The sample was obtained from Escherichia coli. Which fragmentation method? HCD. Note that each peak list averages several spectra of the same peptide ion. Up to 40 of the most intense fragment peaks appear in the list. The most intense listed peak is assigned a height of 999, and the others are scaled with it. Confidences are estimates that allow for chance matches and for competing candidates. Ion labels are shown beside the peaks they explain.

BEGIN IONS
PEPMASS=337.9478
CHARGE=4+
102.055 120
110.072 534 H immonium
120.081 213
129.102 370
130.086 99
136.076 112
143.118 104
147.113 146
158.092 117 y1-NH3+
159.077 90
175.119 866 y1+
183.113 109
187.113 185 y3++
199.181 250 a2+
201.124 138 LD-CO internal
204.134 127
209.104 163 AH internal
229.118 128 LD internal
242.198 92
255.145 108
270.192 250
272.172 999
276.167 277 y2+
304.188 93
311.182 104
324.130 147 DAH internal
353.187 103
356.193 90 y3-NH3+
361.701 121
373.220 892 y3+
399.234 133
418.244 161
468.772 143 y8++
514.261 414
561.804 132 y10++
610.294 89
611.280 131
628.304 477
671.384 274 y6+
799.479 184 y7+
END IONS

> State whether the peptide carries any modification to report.
No, there is none to report.

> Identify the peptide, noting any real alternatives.
#1 LLDAHKGQLPTR (99%)

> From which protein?
Aconitate hydratase B (acnB, P36683), residues 723 to 734.